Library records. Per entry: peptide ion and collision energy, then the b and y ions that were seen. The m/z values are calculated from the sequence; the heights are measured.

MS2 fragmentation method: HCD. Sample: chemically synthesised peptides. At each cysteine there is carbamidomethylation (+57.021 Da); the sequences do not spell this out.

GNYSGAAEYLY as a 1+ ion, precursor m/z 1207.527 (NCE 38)
172.07 ... 1000 "b2"
182.08 ... 213 "y1"
295.17 ... 305 "y2"
335.14 ... 839 "b3"
479.19 ... 157 "b5"
550.23 ... 491 "b6"
621.26 ... 232 "b7"
750.31 ... 198 "b8"

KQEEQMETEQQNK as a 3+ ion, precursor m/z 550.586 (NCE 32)
147.11 ... 83 "y1"
195.11 ... 28 "y3++"
257.16 ... 74 "b2"
261.16 ... 204 "y2"
322.16 ... 135 "b5++"
374.19 ... 45 "y6++"
386.20 ... 87 "b3"
389.21 ... 165 "y3"
502.72 ... 31 "b8++"
515.25 ... 225 "b4"
517.27 ... 297 "y4"
643.30 ... 860 "b5"
646.32 ... 321 "y5"
747.36 ... 1000 "y6"
774.35 ... 496 "b6"
876.41 ... 400 "y7"
903.39 ... 163 "b7"
1004.44 ... 29 "b8"
1007.45 ... 127 "y8"

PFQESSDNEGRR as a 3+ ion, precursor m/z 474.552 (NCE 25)
175.12 ... 16 "y1"
194.62 ... 27 "y3++"
245.13 ... 189 "b2"
259.15 ... 1 "y4++"
316.17 ... 141 "y5++"
373.19 ... 67 "b3"
373.68 ... 6 "y6++"
388.24 ... 11 "y3"
417.20 ... 21 "y7++"
460.71 ... 158 "y8++"
502.23 ... 23 "b4"
517.28 ... 2 "y4"
525.23 ... 291 "y9++"
589.26 ... 1000 "b5"
589.26 ... 1000 "y10++"
624.27 ... 5 "b11++"
631.33 ... 16 "y5"
662.80 ... 687 "y11++"
791.32 ... 16 "b7"
905.36 ... 1 "b8"
920.42 ... 1 "y8"
1034.41 ... 2 "b9"

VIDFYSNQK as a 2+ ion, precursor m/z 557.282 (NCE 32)
147.11 ... 17 "y1"
213.16 ... 263 "b2"
275.17 ... 56 "y2"
328.19 ... 160 "b3"
389.21 ... 88 "y3"
393.69 ... 6 "y6++"
475.26 ... 7 "b4"
476.25 ... 217 "y4"
507.75 ... 5 "y8++"
639.31 ... 253 "y5"
786.38 ... 251 "y6"
901.41 ... 1000 "y7"
1014.49 ... 120 "y8"

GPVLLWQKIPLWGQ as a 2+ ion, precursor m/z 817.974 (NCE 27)
147.08 ... 126 "y1"
155.08 ... 71 "b2"
204.10 ... 171 "y2"
254.15 ... 199 "b3"
367.23 ... 232 "b4"
390.18 ... 278 "y3"
480.32 ... 275 "b5"
503.26 ... 23 "y4"
566.85 ... 30 "b10++"
578.32 ... 10 "y9++"
600.31 ... 1000 "y5"
623.39 ... 28 "b11++"
666.40 ... 154 "b6"
691.40 ... 4 "y11++"
713.40 ... 100 "y6"
716.43 ... 108 "b12++"
744.94 ... 65 "b13++"
794.46 ... 96 "b7"
841.49 ... 182 "y7"
922.55 ... 91 "b8"
969.55 ... 161 "y8"
1035.64 ... 650 "b9"
1132.69 ... 33 "b10"
1155.63 ... 364 "y9"
1245.77 ... 194 "b11"
1268.71 ... 149 "y10"
1381.80 ... 31 "y11"
1431.85 ... 61 "b12"
1480.87 ... 5 "y12"
1488.87 ... 30 "b13"

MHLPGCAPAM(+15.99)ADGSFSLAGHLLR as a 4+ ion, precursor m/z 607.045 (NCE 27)
175.12 ... 54 "y1"
268.64 ... 9 "b5++"
269.11 ... 166 "b2"
269.68 ... 19 "y4++"
288.20 ... 48 "y2"
298.19 ... 25 "y5++"
333.71 ... 35 "y6++"
348.65 ... 70 "b6++"
382.19 ... 353 "b3"
384.17 ... 127 "b7++"
390.25 ... 30 "y7++"
401.29 ... 55 "y3"
432.70 ... 139 "b8++"
433.76 ... 39 "y8++"
468.21 ... 101 "b9++"
497.59 ... 49 "y14+++"
507.30 ... 48 "y9++"
536.26 ... 50 "b5"
538.35 ... 54 "y4"
541.73 ... 91 "b10++"
550.81 ... 29 "y10++"
553.62 ... 1000 "y16+++"
577.29 ... 71 "y17+++"
579.32 ... 170 "y11++"
595.37 ... 220 "y5"
634.76 ... 12 "b12++"
636.84 ... 220 "y12++"
666.40 ... 215 "y6"
672.36 ... 417 "y13++"
682.00 ... 82 "y20+++"
696.30 ... 166 "b6"
719.69 ... 24 "y21+++"
745.87 ... 365 "y14++"
767.33 ... 572 "b7"
779.49 ... 79 "y7"
781.39 ... 216 "y15++"
829.92 ... 554 "y16++"
865.44 ... 27 "y17++"
866.52 ... 112 "y8"
935.42 ... 102 "b9"
1013.59 ... 50 "y9"
1082.46 ... 8 "b10"
1100.62 ... 18 "y10"
1157.64 ... 51 "y11"
1272.67 ... 26 "y12"
1343.71 ... 16 "y13"

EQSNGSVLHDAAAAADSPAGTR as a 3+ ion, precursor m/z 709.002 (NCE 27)
175.12 ... 73 "y1"
251.14 ... 81 "y5++"
258.11 ... 137 "b2"
345.14 ... 145 "b3"
501.28 ... 341 "y5"
588.31 ... 477 "y6"
605.28 ... 118 "b12++"
640.80 ... 180 "b13++"
655.81 ... 87 "y14++"
676.32 ... 116 "b14++"
703.34 ... 1000 "y7"
712.35 ... 82 "y15++"
774.37 ... 571 "y8"
833.91 ... 139 "y18++"
845.41 ... 503 "y9"
890.93 ... 253 "y19++"
916.45 ... 234 "y10"
934.45 ... 483 "y20++"
987.49 ... 120 "y11"

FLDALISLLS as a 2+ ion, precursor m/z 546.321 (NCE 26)
106.05 ... 47 "y1"
219.13 ... 1000 "y2"
261.16 ... 642 "b2"
332.22 ... 654 "y3"
376.19 ... 198 "b3"
419.25 ... 202 "y4"
447.22 ... 122 "b4"
560.31 ... 206 "b5"
831.48 ... 389 "y8"
873.51 ... 336 "b8"